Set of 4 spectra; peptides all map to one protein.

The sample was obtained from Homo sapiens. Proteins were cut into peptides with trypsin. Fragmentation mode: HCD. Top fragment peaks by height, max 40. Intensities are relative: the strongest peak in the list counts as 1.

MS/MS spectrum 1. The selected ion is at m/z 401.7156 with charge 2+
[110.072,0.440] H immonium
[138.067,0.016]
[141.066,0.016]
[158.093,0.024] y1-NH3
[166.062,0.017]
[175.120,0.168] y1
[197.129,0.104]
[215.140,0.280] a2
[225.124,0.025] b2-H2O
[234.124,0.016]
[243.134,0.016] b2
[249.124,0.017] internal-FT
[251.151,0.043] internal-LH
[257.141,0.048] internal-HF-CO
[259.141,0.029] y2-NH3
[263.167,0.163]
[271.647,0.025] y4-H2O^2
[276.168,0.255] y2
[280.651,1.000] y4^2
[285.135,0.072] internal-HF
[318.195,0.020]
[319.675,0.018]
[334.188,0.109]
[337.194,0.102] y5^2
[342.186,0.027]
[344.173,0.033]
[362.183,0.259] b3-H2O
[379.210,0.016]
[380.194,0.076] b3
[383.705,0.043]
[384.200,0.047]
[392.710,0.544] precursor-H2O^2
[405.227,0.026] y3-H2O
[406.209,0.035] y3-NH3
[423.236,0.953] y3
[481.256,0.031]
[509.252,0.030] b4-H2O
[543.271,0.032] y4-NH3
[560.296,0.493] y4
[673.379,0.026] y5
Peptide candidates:
- ELHFTR	0.99

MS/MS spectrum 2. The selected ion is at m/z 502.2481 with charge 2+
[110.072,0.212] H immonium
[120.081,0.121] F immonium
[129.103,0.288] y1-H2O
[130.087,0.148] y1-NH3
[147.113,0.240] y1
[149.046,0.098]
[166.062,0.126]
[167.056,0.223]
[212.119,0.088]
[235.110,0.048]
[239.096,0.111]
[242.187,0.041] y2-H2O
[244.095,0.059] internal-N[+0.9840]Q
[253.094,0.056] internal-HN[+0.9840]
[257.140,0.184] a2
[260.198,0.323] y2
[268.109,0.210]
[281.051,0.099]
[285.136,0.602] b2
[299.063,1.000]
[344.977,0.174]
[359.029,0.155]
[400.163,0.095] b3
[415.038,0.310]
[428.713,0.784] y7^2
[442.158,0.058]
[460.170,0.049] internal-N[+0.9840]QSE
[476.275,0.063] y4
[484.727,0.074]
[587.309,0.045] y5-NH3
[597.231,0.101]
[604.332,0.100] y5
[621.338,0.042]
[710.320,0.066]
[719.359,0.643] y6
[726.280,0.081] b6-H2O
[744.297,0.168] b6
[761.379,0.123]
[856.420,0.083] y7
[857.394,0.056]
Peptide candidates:
- FHN[+0.9840]QSELK	0.99

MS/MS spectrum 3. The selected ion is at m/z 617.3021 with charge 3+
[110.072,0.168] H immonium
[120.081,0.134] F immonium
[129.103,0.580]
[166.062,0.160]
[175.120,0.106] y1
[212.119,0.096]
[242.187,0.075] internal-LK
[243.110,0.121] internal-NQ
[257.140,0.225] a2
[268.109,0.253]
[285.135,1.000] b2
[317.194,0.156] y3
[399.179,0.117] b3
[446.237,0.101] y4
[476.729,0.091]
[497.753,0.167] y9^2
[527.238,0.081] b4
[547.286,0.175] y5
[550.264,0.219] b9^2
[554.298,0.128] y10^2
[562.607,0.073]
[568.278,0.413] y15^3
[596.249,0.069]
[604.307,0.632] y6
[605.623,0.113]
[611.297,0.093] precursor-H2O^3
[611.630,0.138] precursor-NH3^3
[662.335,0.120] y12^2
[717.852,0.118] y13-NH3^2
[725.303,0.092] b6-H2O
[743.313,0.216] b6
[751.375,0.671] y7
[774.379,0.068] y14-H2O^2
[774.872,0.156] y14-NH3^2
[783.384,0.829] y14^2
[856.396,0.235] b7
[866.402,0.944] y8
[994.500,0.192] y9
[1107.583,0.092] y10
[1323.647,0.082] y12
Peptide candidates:
- FHNQSELKDFGTEAAR	0.99

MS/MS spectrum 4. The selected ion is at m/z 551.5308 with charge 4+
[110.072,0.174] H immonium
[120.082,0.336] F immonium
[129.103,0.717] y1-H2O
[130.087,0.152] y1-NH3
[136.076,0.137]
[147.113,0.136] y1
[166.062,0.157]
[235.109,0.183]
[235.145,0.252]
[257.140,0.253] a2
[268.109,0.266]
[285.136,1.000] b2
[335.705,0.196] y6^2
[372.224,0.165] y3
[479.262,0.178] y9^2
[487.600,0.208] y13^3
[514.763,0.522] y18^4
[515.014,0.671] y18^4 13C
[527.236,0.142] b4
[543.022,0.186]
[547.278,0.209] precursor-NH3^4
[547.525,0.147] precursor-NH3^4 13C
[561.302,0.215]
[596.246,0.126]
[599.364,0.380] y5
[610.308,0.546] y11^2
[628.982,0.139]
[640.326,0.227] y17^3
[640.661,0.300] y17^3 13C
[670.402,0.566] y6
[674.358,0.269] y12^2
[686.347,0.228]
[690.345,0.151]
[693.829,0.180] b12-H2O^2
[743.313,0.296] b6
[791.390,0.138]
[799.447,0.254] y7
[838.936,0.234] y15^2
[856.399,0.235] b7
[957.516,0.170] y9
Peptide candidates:
- FHNQSELKDFGTEAARPQK	0.99

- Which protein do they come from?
  Sclerostin (SOST, Q9BQB4).

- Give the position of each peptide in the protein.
  ELHFTR (82-87), FHNQSELK (173-180), FHNQSELKDFGTEAAR (173-188), FHNQSELKDFGTEAARPQK (173-191).

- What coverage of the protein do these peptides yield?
  They account for 25 of the protein's 213 residues (12%).